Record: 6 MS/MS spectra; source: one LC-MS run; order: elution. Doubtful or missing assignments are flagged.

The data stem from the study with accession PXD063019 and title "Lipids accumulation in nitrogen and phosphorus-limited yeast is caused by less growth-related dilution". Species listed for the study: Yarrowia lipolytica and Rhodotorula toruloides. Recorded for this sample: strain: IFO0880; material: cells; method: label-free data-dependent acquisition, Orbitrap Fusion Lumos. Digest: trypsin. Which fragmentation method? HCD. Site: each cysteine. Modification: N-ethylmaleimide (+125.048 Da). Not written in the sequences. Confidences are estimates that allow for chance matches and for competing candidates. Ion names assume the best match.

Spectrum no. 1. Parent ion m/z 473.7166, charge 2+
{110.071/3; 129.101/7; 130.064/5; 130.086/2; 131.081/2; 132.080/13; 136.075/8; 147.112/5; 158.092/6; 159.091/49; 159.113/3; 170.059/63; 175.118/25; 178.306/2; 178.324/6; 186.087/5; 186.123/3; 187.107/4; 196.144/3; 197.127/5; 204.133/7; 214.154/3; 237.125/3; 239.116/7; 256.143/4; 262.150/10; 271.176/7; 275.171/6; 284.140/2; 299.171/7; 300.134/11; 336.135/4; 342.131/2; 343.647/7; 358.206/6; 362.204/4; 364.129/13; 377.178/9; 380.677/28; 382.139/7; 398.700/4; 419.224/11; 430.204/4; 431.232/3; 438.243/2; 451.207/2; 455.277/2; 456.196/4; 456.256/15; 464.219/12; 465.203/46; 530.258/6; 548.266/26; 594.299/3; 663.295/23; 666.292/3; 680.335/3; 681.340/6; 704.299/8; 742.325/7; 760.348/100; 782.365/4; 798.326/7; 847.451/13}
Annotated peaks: y8 at 760.348 | immonium W at 159.091 | prec-NH3 2+ at 465.203 | y8 2+ at 380.677 | y6 at 548.266 | y7 at 663.295 | y5 at 419.224 | y2 at 204.133 | y1-H2O at 129.101 | y8-H2O at 742.325 | y6-H2O at 530.258 | y3 at 275.171 | y1 at 147.112 | y4 at 362.204 | a2 at 256.143 | y2-NH3 at 187.107 | y2-H2O at 186.123 | b2 at 284.140 | internal PDE at 342.131 | y1-NH3 at 130.086
Peptide: WPDEGSAGK
Est. probability: 0.99
Formula: C41H59N11O15
Precursor error: -0.6 ppm
Explained intensity: 50%
Cleavages seen: 8 of 8

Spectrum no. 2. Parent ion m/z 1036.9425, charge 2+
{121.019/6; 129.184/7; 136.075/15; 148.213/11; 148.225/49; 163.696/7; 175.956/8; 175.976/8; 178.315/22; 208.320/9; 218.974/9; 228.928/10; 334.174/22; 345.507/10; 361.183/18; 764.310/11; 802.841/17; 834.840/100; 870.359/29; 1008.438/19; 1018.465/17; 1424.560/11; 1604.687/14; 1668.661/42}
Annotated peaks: y16 2+ at 834.840 | y16 at 1668.661 | y17 2+ at 870.359 | b3 at 334.174 | y3 at 361.183 | y16-CH4SO 2+ at 802.841 | immonium Y at 136.075 | y14 at 1424.560
Peptide: VAYAPM[+15.9949]SGGSGQGMTWDGER
Est. probability: 0.40
Other possibilities: VAYAPMSGGSGQGM[+15.9949]TWDGER 0.15
The doubt is over which residue is modified.

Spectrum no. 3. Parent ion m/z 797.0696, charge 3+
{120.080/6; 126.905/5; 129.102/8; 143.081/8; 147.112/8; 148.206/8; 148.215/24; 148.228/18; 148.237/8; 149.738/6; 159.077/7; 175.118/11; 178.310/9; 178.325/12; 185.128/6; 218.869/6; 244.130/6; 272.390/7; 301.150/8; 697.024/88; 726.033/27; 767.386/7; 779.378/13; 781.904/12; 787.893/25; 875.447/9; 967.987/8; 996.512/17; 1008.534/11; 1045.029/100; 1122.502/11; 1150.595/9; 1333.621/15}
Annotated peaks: y20 2+ at 1045.029 | y21 3+ at 726.033 | y19 2+ at 996.512 | y8 at 1008.534 | y1 at 175.118 | y10 at 1150.595 | y16 2+ at 875.447 | b2 at 143.081 | b4 at 301.150 | y18 2+ at 967.987 | y6 at 767.386
Peptide: AAASPGGQEQASALAALQAQQQHR
Est. probability: 0.90
Formula: C98H161N35O35
Precursor error: -1.0 ppm
Explained intensity: 41%
Cleavages seen: 10 of 23
Taxon: Rhodotorula toruloides

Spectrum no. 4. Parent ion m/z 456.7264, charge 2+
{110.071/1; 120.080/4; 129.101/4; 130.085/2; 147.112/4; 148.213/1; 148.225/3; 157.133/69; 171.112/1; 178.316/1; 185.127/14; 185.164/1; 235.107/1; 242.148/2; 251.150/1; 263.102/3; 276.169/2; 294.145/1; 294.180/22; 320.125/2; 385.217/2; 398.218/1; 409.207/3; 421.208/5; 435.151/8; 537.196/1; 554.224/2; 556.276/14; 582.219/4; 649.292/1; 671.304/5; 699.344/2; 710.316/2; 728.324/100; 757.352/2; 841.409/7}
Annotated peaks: y6 at 728.324 | a2 at 157.133 | y2 at 294.180 | b2 at 185.127 | y4 at 556.276 | internal GDFD at 435.151 | y7 at 841.409 | y5 at 671.304 | y7 2+ at 421.208 | y1 at 147.112 | y1-H2O at 129.101 | immonium F at 120.080 | internal DF at 263.102 | y3 at 409.207 | internal GDF at 320.125 | y6-H2O at 710.316 | y1-NH3 at 130.085 | b3 at 242.148 | y2-H2O at 276.169 | internal LG at 171.112 | internal DF-CO at 235.107
Peptide: ALGDFDFK
Est. probability: 0.80
Other possibilities: AIGDFDFK 0.20
I/L variants: identical fragment masses.

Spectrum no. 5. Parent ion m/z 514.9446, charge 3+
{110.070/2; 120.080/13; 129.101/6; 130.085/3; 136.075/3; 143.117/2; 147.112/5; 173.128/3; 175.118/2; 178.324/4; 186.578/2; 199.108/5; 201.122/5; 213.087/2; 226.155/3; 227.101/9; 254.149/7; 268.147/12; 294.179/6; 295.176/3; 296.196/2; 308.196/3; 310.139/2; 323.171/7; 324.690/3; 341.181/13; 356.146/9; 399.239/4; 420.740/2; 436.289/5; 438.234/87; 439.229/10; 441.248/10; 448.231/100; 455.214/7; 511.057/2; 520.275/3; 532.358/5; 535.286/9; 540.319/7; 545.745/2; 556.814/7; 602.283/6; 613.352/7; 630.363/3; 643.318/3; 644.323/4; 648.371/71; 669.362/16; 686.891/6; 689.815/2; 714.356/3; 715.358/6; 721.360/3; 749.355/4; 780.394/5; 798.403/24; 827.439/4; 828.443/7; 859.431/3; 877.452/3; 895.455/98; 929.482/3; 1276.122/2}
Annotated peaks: y7 2+ at 448.231 | y7 at 895.455 | b4 at 438.234 | b6 at 648.371 | y6 at 798.403 | y5 at 669.362 | b3 at 341.181 | immonium F at 120.080 | b5 2+ at 268.147 | y7-H2O 2+ at 439.229 | y3 at 441.248 | internal PEE at 356.146 | b5 at 535.286 | internal PE at 227.101 | b3-H2O at 323.171 | y4 at 540.319 | internal PEEV at 455.214 | internal PEEVF at 602.283 | y2 at 294.179 | y1-H2O at 129.101 | y1 at 147.112 | y6-H2O at 780.394 | internal PE-CO at 199.108 | internal PEEVFF at 749.355 | b6-H2O at 630.363 | b2 at 226.155 | y7-H2O at 877.452 | internal PPL at 308.196 | b6 2+ at 324.690 | internal PDPPL at 520.275 | y1-NH3 at 130.085 | internal PD at 213.087 | internal PDP at 310.139
Peptide: KPDPPLPEEVFFK
Est. probability: 0.99
Formula: C75H111N15O20
Precursor error: -0.7 ppm
Explained intensity: 83%
Cleavages seen: 11 of 12

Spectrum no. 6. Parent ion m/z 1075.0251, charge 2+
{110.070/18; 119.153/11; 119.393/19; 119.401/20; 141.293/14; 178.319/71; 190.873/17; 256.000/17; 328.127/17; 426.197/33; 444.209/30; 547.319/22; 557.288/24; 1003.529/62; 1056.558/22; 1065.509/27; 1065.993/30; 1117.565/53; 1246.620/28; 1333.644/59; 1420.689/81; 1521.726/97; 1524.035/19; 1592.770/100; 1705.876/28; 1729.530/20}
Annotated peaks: y15 at 1592.770 | y14 at 1521.726 | y13 at 1420.689 | y9 at 1003.529 | y12 at 1333.644 | y10 at 1117.565 | b5-H2O at 426.197 | b5 at 444.209 | y16 at 1705.876 | y11 at 1246.620 | b6 at 557.288 | y5 at 547.319
Peptide: GDVTAIATSSENPDMILTASR
Est. probability: 0.90
Formula: C88H149N25O35S
Precursor error: -0.6 ppm
Explained intensity: 66%
Cleavages seen: 9 of 20